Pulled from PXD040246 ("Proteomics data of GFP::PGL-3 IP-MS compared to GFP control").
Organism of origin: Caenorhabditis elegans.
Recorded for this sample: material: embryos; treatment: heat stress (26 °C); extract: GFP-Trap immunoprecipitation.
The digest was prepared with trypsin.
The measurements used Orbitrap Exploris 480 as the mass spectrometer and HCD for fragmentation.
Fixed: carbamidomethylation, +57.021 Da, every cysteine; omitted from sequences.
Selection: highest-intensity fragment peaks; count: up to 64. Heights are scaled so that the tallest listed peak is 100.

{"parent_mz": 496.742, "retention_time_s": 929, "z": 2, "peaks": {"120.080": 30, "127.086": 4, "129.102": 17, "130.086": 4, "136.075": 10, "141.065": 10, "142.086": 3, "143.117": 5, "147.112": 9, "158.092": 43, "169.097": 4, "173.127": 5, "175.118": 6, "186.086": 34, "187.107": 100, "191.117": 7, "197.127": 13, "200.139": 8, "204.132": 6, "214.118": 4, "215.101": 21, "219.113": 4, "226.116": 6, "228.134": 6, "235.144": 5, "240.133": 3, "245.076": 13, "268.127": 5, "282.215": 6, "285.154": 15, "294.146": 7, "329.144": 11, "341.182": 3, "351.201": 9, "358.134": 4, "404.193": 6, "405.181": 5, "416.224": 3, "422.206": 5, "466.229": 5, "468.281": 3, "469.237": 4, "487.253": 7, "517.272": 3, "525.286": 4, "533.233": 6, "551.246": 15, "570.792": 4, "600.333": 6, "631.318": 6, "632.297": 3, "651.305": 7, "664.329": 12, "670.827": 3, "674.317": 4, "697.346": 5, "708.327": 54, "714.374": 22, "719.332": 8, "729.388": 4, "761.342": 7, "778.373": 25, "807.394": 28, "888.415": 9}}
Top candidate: NAVGGQDFGK (confidence 0.98)
Modifications: none
Elemental formula: C42H65N13O15
Calculated monoisotopic mass: 991.4723 Da
Intensity explained: 53%
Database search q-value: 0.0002
Source protein: Small ribosomal subunit protein mS35 mitochondrial conserved domain-containing protein (mrps-35, Q9NEI6)
Location: 21-30
Fragment annotation: 187.107: y2-NH3+; 708.327: y7+; 158.092: a2+; 186.086: b2+; 120.080: immonium F; 807.394: y8+; 129.102: y1-H2O+; 285.154: b3+; 351.201: y3+; 147.112: y1+; 651.305: y6+; 204.132: y2+; 228.134: internal-AVG; 268.127: b3-NH3+; 466.229: y4+; 358.134: internal-GGQD; 130.086: y1-NH3+; 214.118: internal-VGG